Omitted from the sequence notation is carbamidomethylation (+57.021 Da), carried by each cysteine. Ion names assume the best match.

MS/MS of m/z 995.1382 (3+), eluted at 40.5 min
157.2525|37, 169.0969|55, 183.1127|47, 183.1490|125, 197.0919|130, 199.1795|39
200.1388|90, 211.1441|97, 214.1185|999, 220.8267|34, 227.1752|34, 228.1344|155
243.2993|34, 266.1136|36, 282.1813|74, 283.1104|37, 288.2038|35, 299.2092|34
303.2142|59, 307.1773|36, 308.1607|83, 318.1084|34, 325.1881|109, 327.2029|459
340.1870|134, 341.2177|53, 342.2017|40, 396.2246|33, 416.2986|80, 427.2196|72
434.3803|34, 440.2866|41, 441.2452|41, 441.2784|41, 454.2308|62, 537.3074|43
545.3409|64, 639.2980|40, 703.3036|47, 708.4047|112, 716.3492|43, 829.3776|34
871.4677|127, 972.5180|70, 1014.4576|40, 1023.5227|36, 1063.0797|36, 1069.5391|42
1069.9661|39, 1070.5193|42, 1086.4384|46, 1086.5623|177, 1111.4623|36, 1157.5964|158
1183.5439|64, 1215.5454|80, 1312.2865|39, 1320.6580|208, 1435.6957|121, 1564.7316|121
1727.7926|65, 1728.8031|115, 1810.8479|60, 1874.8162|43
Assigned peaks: 303.2142 is y2+ | 416.2986 is y3+ | 545.3409 is y4+ | 708.4047 is y5+ | 871.4677 is y6+ | 972.5180 is y7+ | 1086.5623 is y8+ | 1157.5964 is y9+ | 1320.6580 is y10+ | 1435.6957 is y11+ | 1564.7316 is y12+ | 1727.7926 is y13+ | 1874.8162 is y14+ | 1215.5454 is y19++ | 214.1185 is b2+ | 327.2029 is b3+ | 440.2866 is b4+ | 200.1388 is y3-NH3++ | 1069.5391 is y8-NH3+ | 1183.5439 is y19-CH4SO++ | 197.0919 is b2-NH3+ | 537.3074 is b5-NH3+ | 299.2092 is a3+ | 183.1490 is int. PI-CO | 199.1795 is int. II-CO | 211.1441 is int. PI | 227.1752 is int. II | 228.1344 is int. NI | 325.1881 is int. INP | 340.1870 is int. PIE | 341.2177 is int. NII | 427.2196 is int. PIES | 454.2308 is int. NPIE | 1728.8031 is y13+ iso1
Best candidate: VNIINPIESEM(ox)YEDYANTYYELRK
Probability correct: 0.99
Could also be: n/a
Modified residues: oxidation on M11
Formula: C133H199N31O45S
Monoisotopic mass: 2982.3957 Da
Matched intensity: 78%
Backbone bonds with an ion: 17 of 23
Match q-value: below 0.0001
Organism: Flavobacterium johnsoniae
Observed mass: 2982.393 Da

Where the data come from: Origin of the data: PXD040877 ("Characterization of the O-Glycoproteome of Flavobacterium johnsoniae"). Species sampled: Flavobacterium johnsoniae UW101. The sample: strain: UW101; extract: SDS-PAGE gel bands, trypsin digest. Protease: trypsin. MS instrument: Orbitrap Fusion Lumos.